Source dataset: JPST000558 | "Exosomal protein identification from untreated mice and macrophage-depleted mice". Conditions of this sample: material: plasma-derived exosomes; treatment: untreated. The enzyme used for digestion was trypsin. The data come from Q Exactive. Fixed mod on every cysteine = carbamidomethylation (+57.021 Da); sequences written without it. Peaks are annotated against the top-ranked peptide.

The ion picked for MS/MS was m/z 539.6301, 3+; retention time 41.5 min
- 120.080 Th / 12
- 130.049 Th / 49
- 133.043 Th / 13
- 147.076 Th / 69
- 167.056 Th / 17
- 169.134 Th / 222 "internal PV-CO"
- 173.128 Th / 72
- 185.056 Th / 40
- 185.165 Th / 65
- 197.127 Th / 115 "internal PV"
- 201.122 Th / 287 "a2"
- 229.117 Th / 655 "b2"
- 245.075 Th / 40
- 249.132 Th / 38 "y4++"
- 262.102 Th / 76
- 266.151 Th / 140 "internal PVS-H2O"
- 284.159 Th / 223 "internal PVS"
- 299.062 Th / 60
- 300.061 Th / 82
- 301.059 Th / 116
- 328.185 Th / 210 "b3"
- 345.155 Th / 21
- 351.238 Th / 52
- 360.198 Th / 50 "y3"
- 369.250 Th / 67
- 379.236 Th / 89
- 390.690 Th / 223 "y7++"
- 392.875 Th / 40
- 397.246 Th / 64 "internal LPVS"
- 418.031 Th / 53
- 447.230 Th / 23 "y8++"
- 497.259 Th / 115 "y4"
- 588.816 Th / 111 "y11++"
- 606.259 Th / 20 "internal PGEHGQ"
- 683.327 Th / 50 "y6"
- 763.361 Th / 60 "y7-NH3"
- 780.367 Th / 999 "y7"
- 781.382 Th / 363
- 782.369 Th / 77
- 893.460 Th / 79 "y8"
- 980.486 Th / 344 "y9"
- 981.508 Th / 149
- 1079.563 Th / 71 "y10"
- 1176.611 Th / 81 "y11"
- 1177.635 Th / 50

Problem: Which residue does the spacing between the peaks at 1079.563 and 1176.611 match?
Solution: Measured gap 97.048 versus residue mass 97.053: a match to proline (P).

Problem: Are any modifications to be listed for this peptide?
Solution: The answer is no.

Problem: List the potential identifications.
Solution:
- VEVLPVSLPGEHGQR: 99%